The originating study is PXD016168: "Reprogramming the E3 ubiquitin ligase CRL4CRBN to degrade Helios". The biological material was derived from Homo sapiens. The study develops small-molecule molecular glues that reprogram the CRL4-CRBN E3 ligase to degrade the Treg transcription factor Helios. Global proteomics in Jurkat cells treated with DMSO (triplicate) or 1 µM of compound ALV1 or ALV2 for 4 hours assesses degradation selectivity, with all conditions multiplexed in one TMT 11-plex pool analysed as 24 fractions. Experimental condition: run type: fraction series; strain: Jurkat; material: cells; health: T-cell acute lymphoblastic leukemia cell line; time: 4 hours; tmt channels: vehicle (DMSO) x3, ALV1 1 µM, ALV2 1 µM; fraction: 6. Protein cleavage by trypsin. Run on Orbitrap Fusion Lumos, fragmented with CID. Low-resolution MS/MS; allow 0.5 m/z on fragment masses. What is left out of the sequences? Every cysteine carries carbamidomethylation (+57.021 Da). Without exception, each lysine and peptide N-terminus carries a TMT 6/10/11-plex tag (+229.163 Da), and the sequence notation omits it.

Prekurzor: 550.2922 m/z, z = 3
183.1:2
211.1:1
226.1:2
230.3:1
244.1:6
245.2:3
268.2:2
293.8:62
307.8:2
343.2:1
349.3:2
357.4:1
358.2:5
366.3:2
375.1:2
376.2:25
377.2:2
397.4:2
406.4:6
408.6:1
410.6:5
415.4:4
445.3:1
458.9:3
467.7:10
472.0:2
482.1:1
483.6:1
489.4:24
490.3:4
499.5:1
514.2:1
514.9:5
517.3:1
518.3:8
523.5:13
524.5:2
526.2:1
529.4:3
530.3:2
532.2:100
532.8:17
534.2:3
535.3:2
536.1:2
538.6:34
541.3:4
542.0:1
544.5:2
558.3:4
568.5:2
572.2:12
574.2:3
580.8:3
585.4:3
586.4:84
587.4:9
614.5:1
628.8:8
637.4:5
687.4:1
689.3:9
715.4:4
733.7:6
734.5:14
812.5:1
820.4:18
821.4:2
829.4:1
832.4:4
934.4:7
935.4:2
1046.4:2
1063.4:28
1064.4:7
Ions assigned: 376.2 [y1+ +K]; 489.4 [y2+ +L]; 586.4 [y3+ +P]; 293.8 [y3++]; 715.4 [y4+ +E]; 415.4 [y5++ +N]; 538.6 [y7++ +DM]; 574.2 [b3+ +SQE]; 689.3 [b4+ +D]; 820.4 [b5+ +M]; 410.6 [b5++]; 934.4 [b6+ +N]; 467.7 [b6++]; 1063.4 [b7+ +E]; 532.2 [b7++]; 580.8 [b8++ +P]; 637.4 [b9++ +L]; 458.9 [b6-H2O++]; 572.2 [b8-H2O++ or b8-NH3++]; 377.2 [y1+ isotope]; 490.3 [y2+ isotope]; 587.4 [y3+ isotope]; 821.4 [b5+ isotope]; 935.4 [b6+ isotope]; 1064.4 [b7+ isotope]
Rank 1: SQEDMNEPLK - 99%
Modifications: only the fixed ones | Formula: C64[13C]8H119N15[15N]2O24S | Protein match: CLIP-associating protein 2 (CLASP2, O75122) | Measured neutral mass: 1647.855 Da